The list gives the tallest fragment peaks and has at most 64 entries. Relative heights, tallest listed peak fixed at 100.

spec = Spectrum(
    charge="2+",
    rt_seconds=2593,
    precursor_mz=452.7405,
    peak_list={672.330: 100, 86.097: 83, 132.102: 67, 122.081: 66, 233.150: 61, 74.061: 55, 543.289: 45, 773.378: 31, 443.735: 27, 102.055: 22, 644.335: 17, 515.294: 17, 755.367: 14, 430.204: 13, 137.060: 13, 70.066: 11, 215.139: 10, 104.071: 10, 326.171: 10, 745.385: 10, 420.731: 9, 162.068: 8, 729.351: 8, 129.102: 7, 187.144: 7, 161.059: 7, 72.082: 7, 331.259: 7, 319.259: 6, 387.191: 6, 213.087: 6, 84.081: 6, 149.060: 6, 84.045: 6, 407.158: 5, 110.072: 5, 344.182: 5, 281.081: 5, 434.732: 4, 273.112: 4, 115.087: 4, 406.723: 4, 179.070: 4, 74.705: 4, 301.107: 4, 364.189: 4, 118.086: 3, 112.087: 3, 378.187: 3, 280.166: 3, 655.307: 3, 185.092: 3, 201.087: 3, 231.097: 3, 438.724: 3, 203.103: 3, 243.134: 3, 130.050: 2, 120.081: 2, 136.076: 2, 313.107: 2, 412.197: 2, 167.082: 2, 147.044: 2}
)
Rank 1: REGSIETL (98%)
Modified residues: none
Elemental formula: C37H65N11O15
Calculated mass: 903.4662 Da
Mass error: +0.3 ppm
Share of listed intensity explained: 70%
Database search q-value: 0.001
Protein match: BCAS3 microtubule associated cell migration factor (BCAS3, Q9H6U6)
Protein positions: 883-890
Observed mass: 903.466 Da
What each peak is: 74.061: Imm-T, 84.045: Imm-E-H2O, 86.097: Imm-L/I, 102.055: Imm-E, 112.087: Imm-R-NH3, 132.102: y1, 203.103: int ET-CO, 213.087: int ET-H2O, 215.139: y2-H2O, 231.097: int ET, 233.150: y2, 243.134: int IE, 344.182: y3-H2O, 378.187: b7-H2O++, 387.191: b7++, 412.197: b4-H2O, 430.204: b4, 443.735: precursor-H2O++, 515.294: a5, 543.289: b5, 644.335: a6, 655.307: b6-NH3, 672.330: b6, 745.385: a7, 755.367: b7-H2O, 773.378: b7

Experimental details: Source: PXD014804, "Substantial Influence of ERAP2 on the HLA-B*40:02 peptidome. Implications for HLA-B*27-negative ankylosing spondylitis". The sample originates from Homo sapiens. The study asks how the aminopeptidase ERAP2 shapes the peptide repertoire presented by HLA-B*40:02, an MHC class I allele linked to ankylosing spondylitis. HLA-B*40:02-bound peptides from wild-type and CRISPR ERAP2-knockout C1R-B*40:02 transfectant cells were compared by label-free quantitative LC-MS/MS, with three independent preparations per cell line. Experimental condition: strain: HMy2.C1R transfected with HLA-B*40:02; material: B lymphoblastoid cells; extract: HLA class I-bound peptides (W6/32 immunoaffinity, acid elution). Data were acquired on peptides that had not been treated with a protease. Spectra were recorded on Q Exactive using HCD fragmentation.